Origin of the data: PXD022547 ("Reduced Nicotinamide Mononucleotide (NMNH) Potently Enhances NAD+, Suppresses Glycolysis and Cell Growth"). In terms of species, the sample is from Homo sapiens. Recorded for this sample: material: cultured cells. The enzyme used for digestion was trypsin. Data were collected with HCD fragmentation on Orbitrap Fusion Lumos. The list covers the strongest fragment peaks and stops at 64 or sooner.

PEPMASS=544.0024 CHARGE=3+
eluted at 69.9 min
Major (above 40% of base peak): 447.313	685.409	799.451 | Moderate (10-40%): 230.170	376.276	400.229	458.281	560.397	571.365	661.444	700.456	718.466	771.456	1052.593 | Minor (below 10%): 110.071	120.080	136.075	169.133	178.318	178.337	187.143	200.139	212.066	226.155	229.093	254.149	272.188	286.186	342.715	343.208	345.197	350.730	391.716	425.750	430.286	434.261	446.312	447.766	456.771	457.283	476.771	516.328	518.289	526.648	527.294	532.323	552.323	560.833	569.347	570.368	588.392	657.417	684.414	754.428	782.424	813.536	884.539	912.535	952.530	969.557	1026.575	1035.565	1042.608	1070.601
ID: (+229.16)-DLINNLGTIAK(+229.16) 0.99
Matched intensity: 83% | Bond coverage: 10 of 10 | Specificity: one end was not made by the enzyme
Assigned peaks: 229.09 (NN internal), 230.17 (whole tag), 272.19 (y3-NH3++), 345.20 (b1), 350.73 (y5-H2O++), 376.28 (y1), 430.29 (a2), 447.31 (y2), 458.28 (b2), 560.40 (y3), 571.37 (b3), 657.42 (a4), 661.44 (y4), 685.41 (b4), 700.46 (y5-H2O), 718.47 (y5), 771.46 (a5), 782.42 (b5-NH3), 799.45 (b5), 813.54 (y6-H2O), 884.54 (a6), 912.54 (b6), 952.53 (b7-NH3), 969.56 (b7), 1042.61 (y8-NH3), 1052.59 (b8-H2O), 1070.60 (b8)